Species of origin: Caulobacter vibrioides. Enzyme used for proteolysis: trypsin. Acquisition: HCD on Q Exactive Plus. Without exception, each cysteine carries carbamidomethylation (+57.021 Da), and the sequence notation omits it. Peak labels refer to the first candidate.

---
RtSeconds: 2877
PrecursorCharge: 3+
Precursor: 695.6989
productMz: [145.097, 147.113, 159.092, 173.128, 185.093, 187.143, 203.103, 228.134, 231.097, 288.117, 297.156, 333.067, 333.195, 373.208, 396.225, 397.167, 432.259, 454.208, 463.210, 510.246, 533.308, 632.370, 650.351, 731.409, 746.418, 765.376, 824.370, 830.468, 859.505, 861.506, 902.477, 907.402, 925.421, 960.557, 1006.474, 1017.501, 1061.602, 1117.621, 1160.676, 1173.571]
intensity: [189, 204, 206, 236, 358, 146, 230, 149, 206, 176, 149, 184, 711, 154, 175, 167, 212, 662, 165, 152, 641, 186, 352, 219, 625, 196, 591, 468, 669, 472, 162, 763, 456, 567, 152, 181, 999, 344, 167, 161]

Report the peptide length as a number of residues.
The peptide has 19 residues.

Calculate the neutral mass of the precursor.
2084.075 Da = 3 × (m/z − 1.00728).

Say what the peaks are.
m/z 147.113: y1
m/z 333.195: y2
m/z 432.259: y3
m/z 533.308: y4
m/z 632.370: y5
m/z 746.418: y6
m/z 859.505: y7
m/z 960.557: y8
m/z 1061.602: y9
m/z 1160.676: y10
m/z 397.167: b4
m/z 510.246: b5
m/z 824.370: b8
m/z 925.421: b9
m/z 463.210: b9(2+)
m/z 907.402: b9-H2O
m/z 454.208: b9-H2O(2+)
m/z 1006.474: b10-H2O
m/z 185.093: TT-H2O internal
m/z 203.103: TT internal
m/z 228.134: LN internal
m/z 231.097: ET internal
m/z 159.092: imm. W

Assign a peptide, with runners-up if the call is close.
MAGHLGQETVTTLNVTVWK - high, 99%

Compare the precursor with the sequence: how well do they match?
The theoretical value, m/z 695.6981, yields a relative error of +1.2 ppm.

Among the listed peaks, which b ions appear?
b4, b5, b8 and b9.

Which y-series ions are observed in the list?
y1, y2, y3, y4, y5, y6, y7, y8, y9 and y10.

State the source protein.
Large ribosomal subunit protein uL3 (rplC, Q9A8V3), residues 167 to 185.